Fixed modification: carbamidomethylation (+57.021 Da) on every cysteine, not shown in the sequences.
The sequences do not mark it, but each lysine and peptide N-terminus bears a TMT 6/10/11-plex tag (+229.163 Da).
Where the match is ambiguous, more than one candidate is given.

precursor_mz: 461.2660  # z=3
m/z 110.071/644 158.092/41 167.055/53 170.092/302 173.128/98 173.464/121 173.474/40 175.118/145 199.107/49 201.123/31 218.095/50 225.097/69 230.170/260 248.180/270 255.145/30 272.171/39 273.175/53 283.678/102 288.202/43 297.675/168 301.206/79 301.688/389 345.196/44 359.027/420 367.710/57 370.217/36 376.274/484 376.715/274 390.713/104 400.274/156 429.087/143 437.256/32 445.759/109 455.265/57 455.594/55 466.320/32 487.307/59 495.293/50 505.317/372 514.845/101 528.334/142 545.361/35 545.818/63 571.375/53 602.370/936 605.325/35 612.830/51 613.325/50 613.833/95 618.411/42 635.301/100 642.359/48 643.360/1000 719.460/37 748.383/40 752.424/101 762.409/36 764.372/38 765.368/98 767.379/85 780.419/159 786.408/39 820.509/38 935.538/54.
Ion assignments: y1 376.274 | y2 505.317 | y3 602.370 | y3^2 301.688 | y4^2 370.217 | b1 301.206 | b2 400.274 | b3 528.334 | b4 643.360 | b5 780.419 | b5^2 390.713 | y2-18 487.307 | b5-18 762.409 | a5 752.424 | parent-18^3 455.265 | parent-17^3 455.594 | immonium H 110.071 | whole tag 230.170
Plausible peptides:
1. AVQDHPEK, 0.99
PTMs: only the fixed ones | Elemental formula: C55[13C]8H102N14[15N]2O18 | Theoretical neutral mass: 1380.7767 Da | Mass error: -0.4 ppm | Matched intensity: 56% | Bond coverage: 7 of 7 | From protein: Uncharacterized protein (CTHT_0033260, G0S5K3) | Protein positions: 62-69 | Species: Chaetomium thermophilum | Measured neutral mass: 1380.776 Da | Residues the ladder does not order: none

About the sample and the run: Source organism: Thermochaetoides thermophila. Conditions of this sample: strain: CGMCC 3.17990; material: mycelium; medium: CCM medium; time: 3 days growth; temperature: 30, 50 and 55 °C mixed in one TMT set; fraction: 6. Protein digestion was performed with trypsin. These are HCD spectra acquired on Q Exactive Plus.